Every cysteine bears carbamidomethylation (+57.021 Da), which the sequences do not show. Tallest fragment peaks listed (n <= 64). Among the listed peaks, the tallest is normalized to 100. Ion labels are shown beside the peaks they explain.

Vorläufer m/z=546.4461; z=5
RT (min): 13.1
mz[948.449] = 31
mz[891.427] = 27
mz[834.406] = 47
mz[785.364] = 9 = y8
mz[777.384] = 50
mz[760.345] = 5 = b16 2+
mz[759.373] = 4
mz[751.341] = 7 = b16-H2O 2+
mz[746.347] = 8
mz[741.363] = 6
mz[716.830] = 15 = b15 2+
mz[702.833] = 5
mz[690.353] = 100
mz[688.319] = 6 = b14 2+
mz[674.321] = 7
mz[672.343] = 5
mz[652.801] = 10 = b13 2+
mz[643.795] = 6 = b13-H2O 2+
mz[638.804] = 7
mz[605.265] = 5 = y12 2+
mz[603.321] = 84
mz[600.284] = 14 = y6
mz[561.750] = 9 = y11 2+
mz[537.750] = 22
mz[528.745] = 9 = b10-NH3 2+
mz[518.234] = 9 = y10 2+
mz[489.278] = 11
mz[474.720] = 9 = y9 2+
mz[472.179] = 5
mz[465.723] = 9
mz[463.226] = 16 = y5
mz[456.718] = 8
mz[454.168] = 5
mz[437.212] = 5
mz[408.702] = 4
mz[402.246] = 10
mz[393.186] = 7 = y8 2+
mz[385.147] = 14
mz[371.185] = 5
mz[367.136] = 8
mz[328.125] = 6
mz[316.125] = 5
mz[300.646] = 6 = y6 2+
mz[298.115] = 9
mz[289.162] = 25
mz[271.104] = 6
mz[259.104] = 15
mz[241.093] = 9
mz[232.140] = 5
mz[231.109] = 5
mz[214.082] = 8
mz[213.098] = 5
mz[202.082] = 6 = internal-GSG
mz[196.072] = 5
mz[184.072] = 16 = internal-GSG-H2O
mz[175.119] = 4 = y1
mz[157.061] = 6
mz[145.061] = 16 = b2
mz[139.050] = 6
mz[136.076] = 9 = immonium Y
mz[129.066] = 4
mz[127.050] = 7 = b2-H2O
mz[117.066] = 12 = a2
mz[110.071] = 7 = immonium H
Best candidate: SGQSSRGERQGSSAGSSSSYGQHGSGSR - 0.90
Modified residues: none
Molecular formula: C103H166N42O46
Mass error: -0.0 ppm
Explained intensity: 26%
Cleavages seen: 12 of 27
Source protein: Hornerin (HRNR, Q86YZ3)
Location: 498-525
Precursor neutral mass: 2727.194 Da
Order not shown by the fragments: S1-G2, Q3-S13, G21-Q22, G24-S27

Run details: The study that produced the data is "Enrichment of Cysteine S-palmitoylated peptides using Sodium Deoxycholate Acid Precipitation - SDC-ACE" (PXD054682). Species in the dataset: Acyrthosiphon pisum and Mus musculus. The sample: material: tissue membrane protein fraction (pooled TMT mix of six tissues); tmt channels: kidney, heart, brain, liver, brown adipose tissue, white adipose tissue (2 replicates each), tissue mixture; extract: SDC-ACE enriched de-palmitoylated peptides; method: TMTpro labelling, high pH RP fractionation, Orbitrap Exploris 480, HCD; fraction: high pH fraction 03. The enzyme used for digestion was trypsin. Fragmentation by HCD.